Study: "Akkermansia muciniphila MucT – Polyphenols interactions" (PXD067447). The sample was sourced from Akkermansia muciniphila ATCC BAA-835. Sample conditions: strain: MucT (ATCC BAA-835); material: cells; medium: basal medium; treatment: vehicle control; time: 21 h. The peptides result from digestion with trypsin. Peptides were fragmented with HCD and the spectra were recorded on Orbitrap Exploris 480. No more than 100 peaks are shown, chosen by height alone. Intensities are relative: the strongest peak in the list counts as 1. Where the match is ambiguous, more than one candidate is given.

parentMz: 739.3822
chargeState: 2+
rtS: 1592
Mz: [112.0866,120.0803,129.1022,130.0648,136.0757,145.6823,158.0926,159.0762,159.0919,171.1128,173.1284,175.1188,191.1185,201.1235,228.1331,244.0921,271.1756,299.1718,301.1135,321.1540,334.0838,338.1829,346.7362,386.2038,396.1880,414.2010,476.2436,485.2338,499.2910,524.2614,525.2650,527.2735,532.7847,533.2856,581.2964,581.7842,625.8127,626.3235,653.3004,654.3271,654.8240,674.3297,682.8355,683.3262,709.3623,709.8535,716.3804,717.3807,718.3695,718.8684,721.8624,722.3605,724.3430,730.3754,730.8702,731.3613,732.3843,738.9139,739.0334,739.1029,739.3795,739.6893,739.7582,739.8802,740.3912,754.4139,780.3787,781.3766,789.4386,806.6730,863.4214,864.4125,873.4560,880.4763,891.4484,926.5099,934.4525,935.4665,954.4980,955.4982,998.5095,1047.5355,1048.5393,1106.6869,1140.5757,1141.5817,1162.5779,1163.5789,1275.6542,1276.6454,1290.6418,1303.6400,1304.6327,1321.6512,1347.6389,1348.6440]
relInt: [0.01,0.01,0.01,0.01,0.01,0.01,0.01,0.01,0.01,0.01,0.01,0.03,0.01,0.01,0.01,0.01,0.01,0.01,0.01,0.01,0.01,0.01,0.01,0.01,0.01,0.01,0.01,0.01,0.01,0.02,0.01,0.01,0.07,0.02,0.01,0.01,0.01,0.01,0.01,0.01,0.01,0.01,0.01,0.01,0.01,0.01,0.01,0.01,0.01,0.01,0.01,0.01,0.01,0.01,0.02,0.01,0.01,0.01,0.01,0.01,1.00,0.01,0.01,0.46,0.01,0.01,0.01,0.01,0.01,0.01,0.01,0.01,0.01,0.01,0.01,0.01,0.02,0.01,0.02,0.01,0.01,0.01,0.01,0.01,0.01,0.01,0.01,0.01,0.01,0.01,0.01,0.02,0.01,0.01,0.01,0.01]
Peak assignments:
175.1188  y1
338.1829  y2
524.2614  y3
653.3004  y4
724.3430  y5
476.2436  y7^2
532.7847  y8^2
625.8127  y10^2
654.3271  y11^2
682.8355  y12^2
171.1128  b2
228.1331  b3
299.1718  b4
414.2010  b5
527.2735  b6
754.4139  b8
954.4980  b10
1140.5757  b11
1303.6400  b12
158.0926  y1-17
321.1540  y2-17
863.4214  y6-17
934.4525  y7-17
1047.5355  y8-17
1162.5779  y9-17
581.2964  y9-18^2
581.7842  y9-17^2
1290.6418  y11-17
1347.6389  y12-17
674.3297  y12-17^2
396.1880  b5-18
271.1756  a4
386.2038  a5
926.5099  a10
1275.6542  a12
730.3754  precursor-18^2
730.8702  precursor-17^2
739.3795  precursor^2
244.0921  int. GAD
301.1135  int. GGAD
112.0866  imm(R-17)
136.0757  imm(Y)
159.0919  imm(W)
525.2650  y3 13C
533.2856  y8^2 13C
654.8240  y11^2 13C
739.8802  precursor^2 13C
955.4982  b10 13C
1048.5393  y8-17 13C
1141.5817  b11 13C
1163.5789  y9-17 13C
1304.6327  b12 13C
1348.6440  y12-17 13C
Assignment: LGGADIARAEWYR
Assignment confidence: firm
Could also be: none in contention
Precursor error: +1.7 ppm | Explained intensity: 93% | Bonds covered: 11 of 12 | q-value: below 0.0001 | Source protein: Small ribosomal subunit protein uS3 (rpsC, B2UMT3) | Protein's organism: Akkermansia muciniphila | Measured neutral mass: 1476.750 Da | Stretches of unproven order: A7-R8